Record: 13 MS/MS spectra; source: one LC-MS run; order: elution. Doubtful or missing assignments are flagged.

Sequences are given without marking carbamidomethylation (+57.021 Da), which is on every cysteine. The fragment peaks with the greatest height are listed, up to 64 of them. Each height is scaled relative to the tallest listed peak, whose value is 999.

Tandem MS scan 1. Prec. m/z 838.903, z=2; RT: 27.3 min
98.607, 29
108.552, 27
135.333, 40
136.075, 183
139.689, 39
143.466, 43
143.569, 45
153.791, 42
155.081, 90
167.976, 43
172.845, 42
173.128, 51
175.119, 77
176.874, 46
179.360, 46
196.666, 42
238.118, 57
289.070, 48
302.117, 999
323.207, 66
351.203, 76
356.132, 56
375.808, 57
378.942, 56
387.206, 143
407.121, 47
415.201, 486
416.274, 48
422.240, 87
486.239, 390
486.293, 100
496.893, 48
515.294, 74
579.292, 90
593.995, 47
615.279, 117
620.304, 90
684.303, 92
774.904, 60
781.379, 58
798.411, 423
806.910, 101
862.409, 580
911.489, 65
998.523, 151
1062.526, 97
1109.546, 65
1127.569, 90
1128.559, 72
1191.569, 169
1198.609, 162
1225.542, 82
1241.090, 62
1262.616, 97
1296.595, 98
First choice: (+42.01)-AGMLAESIPADM(+15.99)REK
Conf.: tentative
Next best: none
Assigned peaks:
- 302.117: b3
- 862.409: y7
- 415.201: b4
- 798.411: y7-CH4SO
- 486.239: b5
- 1191.569: y10
- 1198.609: y11-CH4SO
- 998.523: y9-CH4SO
- 387.206: a4
- 615.279: b6
- 1262.616: y11
- 1062.526: y9
- 684.303: b7-H2O
- 579.292: y4
- 1127.569: y10-CH4SO
- 515.294: y4-CH4SO
- 911.489: y8-CH4SO

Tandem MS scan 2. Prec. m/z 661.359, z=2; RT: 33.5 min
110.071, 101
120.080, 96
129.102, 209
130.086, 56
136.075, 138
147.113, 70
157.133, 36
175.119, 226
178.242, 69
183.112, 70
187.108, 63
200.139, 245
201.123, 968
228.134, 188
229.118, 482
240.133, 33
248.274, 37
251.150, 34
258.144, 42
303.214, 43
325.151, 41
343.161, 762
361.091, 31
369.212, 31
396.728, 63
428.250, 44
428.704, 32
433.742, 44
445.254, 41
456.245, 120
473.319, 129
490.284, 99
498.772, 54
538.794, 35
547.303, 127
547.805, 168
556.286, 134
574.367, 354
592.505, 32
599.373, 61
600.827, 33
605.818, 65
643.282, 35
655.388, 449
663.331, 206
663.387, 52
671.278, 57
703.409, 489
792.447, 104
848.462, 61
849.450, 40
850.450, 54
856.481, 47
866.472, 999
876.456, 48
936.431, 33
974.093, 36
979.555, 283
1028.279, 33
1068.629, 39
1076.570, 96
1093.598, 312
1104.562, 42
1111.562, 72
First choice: DINLYETGLKR
Conf.: firm
Next best: none
Calculated monoisotopic mass: 1320.7038 Da; Peptide ends: one end was not made by the enzyme
Assigned peaks:
- 866.472: y7
- 201.123: a2
- 343.161: b3
- 703.409: y6
- 229.118: b2
- 574.367: y5
- 1093.598: y9
- 979.555: y8
- 200.139: internal IN-CO
- 175.119: y1
- 228.134: internal IN
- 547.805: y9 2+ isotope
- 136.075: immonium Y
- 473.319: y4
- 547.303: y9 2+
- 456.245: b4
- 490.284: y8 2+
- 1076.570: y9-NH3
- 848.462: y7-H2O
- 428.250: a4
- 433.742: y7 2+
- 303.214: y2
- 325.151: b3-H2O
- 849.450: y7-NH3
- 538.794: y9-NH3 2+

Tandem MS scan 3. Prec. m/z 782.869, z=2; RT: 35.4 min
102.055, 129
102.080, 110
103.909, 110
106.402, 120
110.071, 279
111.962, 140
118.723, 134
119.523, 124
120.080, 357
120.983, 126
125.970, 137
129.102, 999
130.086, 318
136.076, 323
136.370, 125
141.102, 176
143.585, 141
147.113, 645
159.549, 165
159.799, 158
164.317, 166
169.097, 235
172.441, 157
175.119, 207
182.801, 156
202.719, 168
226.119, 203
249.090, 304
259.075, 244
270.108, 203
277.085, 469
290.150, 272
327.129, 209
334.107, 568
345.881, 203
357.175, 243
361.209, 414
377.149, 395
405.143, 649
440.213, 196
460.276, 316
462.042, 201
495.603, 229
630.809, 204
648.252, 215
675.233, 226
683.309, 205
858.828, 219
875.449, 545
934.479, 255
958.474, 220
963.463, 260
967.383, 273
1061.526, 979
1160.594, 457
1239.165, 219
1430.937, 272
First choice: M(+15.99)EGAVWTNAEVAE(+14.02)K
Conf.: good
Next best: none
Calculated monoisotopic mass: 1563.7239 Da
Assigned peaks:
- 129.102: y1-H2O
- 1061.526: y9
- 405.143: b4
- 147.113: y1
- 334.107: b3
- 875.449: y8
- 277.085: b2
- 1160.594: y10
- 361.209: y3
- 377.149: a4
- 130.086: y1-NH3
- 460.276: y4
- 249.090: a2
- 259.075: b2-H2O
- 357.175: internal EGAV
- 270.108: b3-CH4SO
- 440.213: b5-CH4SO
- 102.055: immonium E

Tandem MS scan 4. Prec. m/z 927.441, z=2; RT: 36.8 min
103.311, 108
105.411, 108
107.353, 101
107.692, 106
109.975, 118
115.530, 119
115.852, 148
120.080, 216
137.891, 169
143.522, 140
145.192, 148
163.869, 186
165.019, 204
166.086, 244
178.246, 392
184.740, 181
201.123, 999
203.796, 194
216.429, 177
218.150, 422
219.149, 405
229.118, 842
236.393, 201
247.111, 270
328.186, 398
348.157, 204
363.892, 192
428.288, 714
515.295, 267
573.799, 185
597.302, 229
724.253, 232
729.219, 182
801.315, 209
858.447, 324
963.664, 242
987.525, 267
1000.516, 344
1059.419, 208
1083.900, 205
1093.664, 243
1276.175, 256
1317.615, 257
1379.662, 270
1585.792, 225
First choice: DIVM(+15.99)TYDAASHTW(+15.99)IAK
Conf.: speculative
Next best: DIVM(+15.99)TYDAASH(+15.99)TWIAK (speculative)
Assigned peaks, taking the likeliest candidate:
- 201.123: a2
- 229.118: b2
- 218.150: y2
- 328.186: b3
- 1000.516: y9
- 858.447: y7
- 1379.662: y12
- 515.295: y4-H2O
- 348.157: internal VM(+15.99)T

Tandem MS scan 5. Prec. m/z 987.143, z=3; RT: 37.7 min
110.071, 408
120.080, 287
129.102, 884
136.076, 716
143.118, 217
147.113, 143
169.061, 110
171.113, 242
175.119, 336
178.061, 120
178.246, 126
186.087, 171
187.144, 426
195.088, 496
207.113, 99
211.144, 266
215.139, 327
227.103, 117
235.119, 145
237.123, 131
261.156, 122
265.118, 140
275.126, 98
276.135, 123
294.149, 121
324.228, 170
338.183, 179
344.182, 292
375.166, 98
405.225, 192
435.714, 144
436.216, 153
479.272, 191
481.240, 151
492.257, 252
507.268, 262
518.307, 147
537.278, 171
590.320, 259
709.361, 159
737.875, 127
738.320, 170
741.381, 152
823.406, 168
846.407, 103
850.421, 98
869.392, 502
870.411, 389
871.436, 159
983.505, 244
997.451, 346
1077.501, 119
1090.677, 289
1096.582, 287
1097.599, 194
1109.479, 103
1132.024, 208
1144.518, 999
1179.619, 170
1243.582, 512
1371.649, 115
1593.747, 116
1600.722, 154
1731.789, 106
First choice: AVAQHPHELITYGGNGAVFQNW(+31.99)AQYR
Conf.: good
Next best: none
Calculated monoisotopic mass: 2958.4161 Da; From protein: Urocanate hydratase (hutU, A0A2A6EE48)
Assigned peaks:
- 1144.518: y8
- 136.076: immonium Y
- 1243.582: y9
- 869.392: y6
- 187.144: internal IT-CO
- 110.071: immonium H
- 870.411: b8
- 997.451: y7
- 175.119: y1
- 215.139: internal IT
- 120.080: immonium F
- 1096.582: b10
- 507.268: b5
- 590.320: b11-H2O 2+
- 492.257: b9 2+
- 983.505: b9
- 171.113: b2
- 143.118: a2
- 479.272: a5
- 338.183: y2
- 537.278: y4
- 738.320: y5-NH3
- 1179.619: b11-H2O
- 823.406: b16 2+
- 709.361: b13 2+
- 436.216: b8 2+ isotope
- 741.381: b7
- 235.119: internal HP
- 435.714: b8 2+
- 265.118: internal TY
- 237.123: internal TY-CO
- 737.875: b14 2+
- 276.135: internal FQ
- 294.149: b6-NH3 2+
- 1371.649: y11
- 850.421: b17-NH3 2+

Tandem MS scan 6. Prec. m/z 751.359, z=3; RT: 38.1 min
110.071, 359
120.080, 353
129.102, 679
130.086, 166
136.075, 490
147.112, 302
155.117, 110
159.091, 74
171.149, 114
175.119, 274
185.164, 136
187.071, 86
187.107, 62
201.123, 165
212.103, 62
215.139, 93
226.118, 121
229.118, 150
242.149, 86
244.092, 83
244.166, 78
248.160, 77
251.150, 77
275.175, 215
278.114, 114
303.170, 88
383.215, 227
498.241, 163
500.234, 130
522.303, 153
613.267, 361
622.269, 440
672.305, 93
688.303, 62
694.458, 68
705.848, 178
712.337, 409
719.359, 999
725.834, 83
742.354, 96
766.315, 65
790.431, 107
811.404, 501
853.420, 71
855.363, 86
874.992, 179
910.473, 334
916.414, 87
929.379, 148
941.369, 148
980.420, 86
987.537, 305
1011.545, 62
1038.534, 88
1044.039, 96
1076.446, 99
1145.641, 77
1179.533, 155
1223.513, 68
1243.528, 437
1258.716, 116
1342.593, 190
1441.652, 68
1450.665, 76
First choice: (+26.02)-LYTRYEM(+15.99)EDVVVVDDHAR
Conf.: fair
Next best: none
Assigned peaks:
- 811.404: y7
- 136.075: immonium Y
- 622.269: b9 2+
- 1243.528: b9
- 712.337: y6
- 613.267: y5
- 110.071: immonium H
- 910.473: y8
- 175.119: y1
- 383.215: y3
- 275.175: a2
- 1342.593: b10
- 498.241: y4
- 1179.533: b9-CH4SO
- 500.234: b7 2+
- 303.170: b2
- 916.414: y15-NH3 2+
- 1441.652: b11

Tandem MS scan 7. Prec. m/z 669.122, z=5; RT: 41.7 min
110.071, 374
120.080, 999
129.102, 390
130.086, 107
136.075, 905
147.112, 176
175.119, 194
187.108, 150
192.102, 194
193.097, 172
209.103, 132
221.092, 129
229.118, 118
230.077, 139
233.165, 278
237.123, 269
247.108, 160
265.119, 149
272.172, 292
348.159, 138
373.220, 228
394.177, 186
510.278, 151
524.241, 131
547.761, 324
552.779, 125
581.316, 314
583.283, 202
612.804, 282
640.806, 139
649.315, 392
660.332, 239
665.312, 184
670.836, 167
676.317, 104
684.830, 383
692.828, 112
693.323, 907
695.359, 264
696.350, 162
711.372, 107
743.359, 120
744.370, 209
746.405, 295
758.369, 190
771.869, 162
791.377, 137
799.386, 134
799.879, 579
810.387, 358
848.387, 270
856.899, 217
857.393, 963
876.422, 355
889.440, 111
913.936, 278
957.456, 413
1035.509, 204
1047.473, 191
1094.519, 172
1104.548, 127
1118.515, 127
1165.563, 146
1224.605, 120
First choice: YTFVHSKYVDAFIDGGVGYT(+27.99)HFNNAHTPR
Conf.: speculative
Next best: none
Assigned peaks:
- 120.080: immonium F
- 693.323: y11 2+
- 136.075: immonium Y
- 799.879: y14 2+
- 110.071: immonium H
- 581.316: y5
- 272.172: y2
- 237.123: a2
- 695.359: y6
- 373.220: y3
- 175.119: y1
- 394.177: b3-H2O
- 247.108: b2-H2O
- 510.278: y4
- 265.119: b2
- 230.077: internal DGG

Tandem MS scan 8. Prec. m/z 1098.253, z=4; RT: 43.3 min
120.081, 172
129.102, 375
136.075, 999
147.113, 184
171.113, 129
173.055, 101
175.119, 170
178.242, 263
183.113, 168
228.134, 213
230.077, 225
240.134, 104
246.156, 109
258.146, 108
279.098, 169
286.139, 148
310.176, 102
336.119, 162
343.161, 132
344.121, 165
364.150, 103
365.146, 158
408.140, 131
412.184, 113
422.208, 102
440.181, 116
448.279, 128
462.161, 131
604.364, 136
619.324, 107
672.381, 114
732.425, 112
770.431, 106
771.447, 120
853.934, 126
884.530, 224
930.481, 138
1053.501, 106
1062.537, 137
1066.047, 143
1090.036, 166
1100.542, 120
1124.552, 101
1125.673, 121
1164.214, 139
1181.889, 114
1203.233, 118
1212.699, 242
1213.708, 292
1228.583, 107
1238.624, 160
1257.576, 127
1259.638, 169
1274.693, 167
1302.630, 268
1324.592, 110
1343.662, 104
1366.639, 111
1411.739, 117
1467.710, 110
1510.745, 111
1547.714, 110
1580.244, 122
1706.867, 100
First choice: INDGGYYDGLYDEYFETSSPDKGM(+15.99)N(+0.98)KHTEQALQGVSTLK selected as M+2
Conf.: fair
Next best: INDGGYYDGLYDEYFETSSPDKGM(+15.99)NKHTEQALQGVSTLK selected as M+3 (speculative)
Assigned peaks, taking the likeliest candidate:
- 136.075: immonium Y
- 129.102: y1-H2O
- 230.077: internal DGG
- 228.134: b2
- 147.113: y1
- 120.081: immonium F
- 1274.693: y12
- 344.121: internal NDGG
- 336.119: internal YDG
- 286.139: internal DGL
- 1164.214: y31 3+
- 604.364: y6
- 343.161: b3
- 408.140: internal YDE
- 448.279: y4
- 440.181: b5-NH3
- 732.425: y7
- 770.431: y14 2+

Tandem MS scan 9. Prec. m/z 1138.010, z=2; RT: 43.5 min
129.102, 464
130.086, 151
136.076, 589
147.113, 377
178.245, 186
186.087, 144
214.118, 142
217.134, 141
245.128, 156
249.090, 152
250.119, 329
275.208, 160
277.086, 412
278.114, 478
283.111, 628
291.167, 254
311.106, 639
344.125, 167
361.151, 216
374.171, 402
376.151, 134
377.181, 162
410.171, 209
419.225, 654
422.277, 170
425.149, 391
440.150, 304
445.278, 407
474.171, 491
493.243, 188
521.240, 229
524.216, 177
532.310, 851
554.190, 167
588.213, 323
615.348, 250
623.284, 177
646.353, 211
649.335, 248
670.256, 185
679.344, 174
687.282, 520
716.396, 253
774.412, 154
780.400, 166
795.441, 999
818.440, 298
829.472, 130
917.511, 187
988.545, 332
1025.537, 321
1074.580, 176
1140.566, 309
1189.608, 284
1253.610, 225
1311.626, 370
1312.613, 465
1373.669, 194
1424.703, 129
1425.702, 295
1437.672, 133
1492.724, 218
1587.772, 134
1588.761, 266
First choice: M(+15.99)YYNVYIGDN(+0.98)TEPFEFKK
Conf.: good
Next best: none
Calculated monoisotopic mass: 2274.0191 Da
Assigned peaks:
- 795.441: y6
- 311.106: b2
- 283.111: a2
- 136.076: immonium Y
- 687.282: b5
- 474.171: b3
- 1312.613: y11
- 129.102: y1-H2O
- 374.171: internal EPF
- 147.113: y1
- 588.213: b4
- 1025.537: y8
- 1140.566: y9
- 1425.702: y12
- 1588.761: y13
- 649.335: internal PFEFK
- 521.240: internal PFEF
- 410.171: b3-CH4SO
- 670.256: b5-NH3
- 524.216: b4-CH4SO
- 623.284: b5-CH4SO
- 422.277: y3
- 377.181: internal YNV
- 275.208: y2
- 130.086: y1-NH3

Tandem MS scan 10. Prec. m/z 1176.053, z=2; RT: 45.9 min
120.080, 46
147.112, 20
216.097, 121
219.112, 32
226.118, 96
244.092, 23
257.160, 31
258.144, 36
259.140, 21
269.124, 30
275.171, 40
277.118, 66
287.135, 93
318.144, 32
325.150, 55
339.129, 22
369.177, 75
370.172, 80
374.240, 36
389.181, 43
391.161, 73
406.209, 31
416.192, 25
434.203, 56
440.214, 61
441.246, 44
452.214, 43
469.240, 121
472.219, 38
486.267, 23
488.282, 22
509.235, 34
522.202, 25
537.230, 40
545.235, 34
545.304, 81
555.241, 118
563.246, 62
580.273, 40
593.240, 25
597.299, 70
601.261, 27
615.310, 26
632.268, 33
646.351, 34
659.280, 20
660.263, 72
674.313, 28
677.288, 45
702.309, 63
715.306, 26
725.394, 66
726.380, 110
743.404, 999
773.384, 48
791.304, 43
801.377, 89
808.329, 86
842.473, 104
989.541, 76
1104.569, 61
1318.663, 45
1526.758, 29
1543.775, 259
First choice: SGAAFENMPQE(+14.02)ADFVPTGNVQK
Conf.: good
Next best: none
Calculated monoisotopic mass: 2350.0900 Da
Assigned peaks:
- 743.404: y7
- 1543.775: y14
- 469.240: internal PTGNV
- 216.097: b3
- 555.241: internal PQE(+14.02)AD
- 726.380: y7-NH3
- 842.473: y8
- 226.118: internal PQ
- 287.135: b4
- 808.329: b8
- 545.304: y5
- 370.172: internal PTGN
- 989.541: y9
- 369.177: internal PQE(+14.02)
- 391.161: internal FEN
- 660.263: b7-NH3
- 597.299: internal PTGNVQ
- 725.394: y7-H2O
- 277.118: internal FE
- 702.309: internal PQE(+14.02)ADF
- 563.246: b6
- 440.214: internal PQE(+14.02)A
- 1104.569: y10
- 434.203: b5
- 120.080: immonium F
- 1318.663: y12
- 677.288: b7
- 791.304: b8-NH3
- 275.171: y2
- 374.240: y3
- 258.144: y2-NH3
- 646.351: y6
- 545.235: b6-H2O
- 219.112: internal AF
- 257.160: y2-H2O
- 406.209: a5
- 269.124: b4-H2O
- 1526.758: y14-NH3
- 416.192: b5-H2O
- 522.202: internal FENM
- 244.092: internal EN
- 488.282: y4
- 259.140: a4
- 659.280: b7-H2O
- 147.112: y1

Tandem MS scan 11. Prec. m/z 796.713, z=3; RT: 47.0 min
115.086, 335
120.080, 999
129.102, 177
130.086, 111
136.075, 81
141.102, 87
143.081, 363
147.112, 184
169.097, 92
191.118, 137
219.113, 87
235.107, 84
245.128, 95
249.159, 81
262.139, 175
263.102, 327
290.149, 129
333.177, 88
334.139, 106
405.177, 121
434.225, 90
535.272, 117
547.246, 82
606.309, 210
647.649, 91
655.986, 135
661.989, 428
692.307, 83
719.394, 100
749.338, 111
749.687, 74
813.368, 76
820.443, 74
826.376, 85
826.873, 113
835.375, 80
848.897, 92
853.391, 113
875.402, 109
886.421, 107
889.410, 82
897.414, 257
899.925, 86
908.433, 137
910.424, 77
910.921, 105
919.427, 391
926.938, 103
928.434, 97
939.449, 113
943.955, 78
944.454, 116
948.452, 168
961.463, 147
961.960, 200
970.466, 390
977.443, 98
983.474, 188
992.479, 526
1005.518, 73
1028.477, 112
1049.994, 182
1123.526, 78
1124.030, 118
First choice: AAFDPATNTLTLENATIATTADK with a calcium ion in place of two protons (+37.947 Da); the site is not settled
Conf.: good
Next best: none
Assigned peaks:
- 120.080: immonium F
- 992.479: y19 2+
- 143.081: b2
- 115.086: a2
- 263.102: internal FD
- 606.309: y6
- 983.474: y19-H2O 2+
- 147.112: y1
- 1049.994: y20 2+
- 129.102: y1-H2O
- 262.139: y2
- 191.118: internal AF-CO
- 908.433: y17 2+
- 290.149: b3
- 405.177: b4
- 1124.030: y21 2+ isotope
- 535.272: y5
- 944.454: y18 2+ isotope
- 130.086: y1-NH3
- 334.139: internal AFD
- 719.394: y7
- 169.097: internal PA
- 434.225: y4
- 333.177: y3
- 219.113: internal AF
- 141.102: internal PA-CO
- 899.925: y17-NH3 2+
- 235.107: internal FD-CO
- 889.410: b9
- 1123.526: y21 2+
- 943.955: y18 2+
- 820.443: y8
- 1005.518: y10

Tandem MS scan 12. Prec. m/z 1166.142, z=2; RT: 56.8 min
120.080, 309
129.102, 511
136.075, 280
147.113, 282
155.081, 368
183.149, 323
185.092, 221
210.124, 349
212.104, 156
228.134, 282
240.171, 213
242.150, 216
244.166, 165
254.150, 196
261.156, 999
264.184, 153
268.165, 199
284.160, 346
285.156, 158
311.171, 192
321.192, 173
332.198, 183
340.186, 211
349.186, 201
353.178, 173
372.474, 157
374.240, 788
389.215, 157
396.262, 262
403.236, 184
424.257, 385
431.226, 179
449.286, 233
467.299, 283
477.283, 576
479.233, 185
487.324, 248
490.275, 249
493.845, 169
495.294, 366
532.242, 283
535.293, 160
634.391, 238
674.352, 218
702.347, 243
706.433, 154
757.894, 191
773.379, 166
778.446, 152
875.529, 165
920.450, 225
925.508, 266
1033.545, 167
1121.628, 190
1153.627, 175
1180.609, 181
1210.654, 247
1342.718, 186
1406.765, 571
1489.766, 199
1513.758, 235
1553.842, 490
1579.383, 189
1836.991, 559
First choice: (+42.01)-GKGPIPSVFPVGYDGIAFIINK
Conf.: good
Next best: none
Calculated monoisotopic mass: 2330.2675 Da
Assigned peaks:
- 261.156: y2
- 374.240: y3
- 477.283: b5-H2O
- 1406.765: y13
- 1836.991: y17
- 129.102: y1-H2O
- 1553.842: y14
- 155.081: internal GP
- 495.294: b5
- 210.124: b2-H2O
- 284.160: internal PSV
- 120.080: immonium F
- 467.299: a5
- 532.242: internal PVGYD
- 147.113: y1
- 228.134: b2
- 136.075: immonium Y
- 925.508: b9
- 396.262: internal KGPI
- 487.324: y4
- 1210.654: y11
- 634.391: y5
- 1513.758: b15
- 185.092: internal PS
- 242.150: internal GIA
- 268.165: internal GPI
- 254.150: internal PVG
- 1121.628: b11
- 332.198: internal IAF
- 431.226: internal PSVF
- 1153.627: y10
- 875.529: y8
- 285.156: b3
- 778.446: b8

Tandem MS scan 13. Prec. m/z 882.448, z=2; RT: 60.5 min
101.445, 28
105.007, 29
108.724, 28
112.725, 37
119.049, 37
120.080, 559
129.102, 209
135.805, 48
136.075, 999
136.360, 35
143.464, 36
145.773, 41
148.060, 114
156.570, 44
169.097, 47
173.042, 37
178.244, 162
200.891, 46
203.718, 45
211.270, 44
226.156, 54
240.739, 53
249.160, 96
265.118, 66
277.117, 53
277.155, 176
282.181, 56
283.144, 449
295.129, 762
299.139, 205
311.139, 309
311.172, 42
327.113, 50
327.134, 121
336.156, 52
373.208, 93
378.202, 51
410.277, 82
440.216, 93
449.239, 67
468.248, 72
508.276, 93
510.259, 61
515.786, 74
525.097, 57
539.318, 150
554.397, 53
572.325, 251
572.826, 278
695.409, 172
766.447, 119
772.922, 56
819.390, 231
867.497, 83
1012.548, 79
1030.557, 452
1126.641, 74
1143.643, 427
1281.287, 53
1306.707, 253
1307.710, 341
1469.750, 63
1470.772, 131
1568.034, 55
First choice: unidentified

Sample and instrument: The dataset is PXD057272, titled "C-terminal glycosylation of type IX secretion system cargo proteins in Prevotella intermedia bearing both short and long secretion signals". Species: Prevotella intermedia ATCC 25611 = DSM 20706. The sample: strain: ATCC 25611; medium: brain-heart infusion and tryptic soy broth with hemin, vitamin K and cysteine; time: 24 h growth. Digestion protease: trypsin. Mass spectrometer used: Orbitrap Fusion Lumos.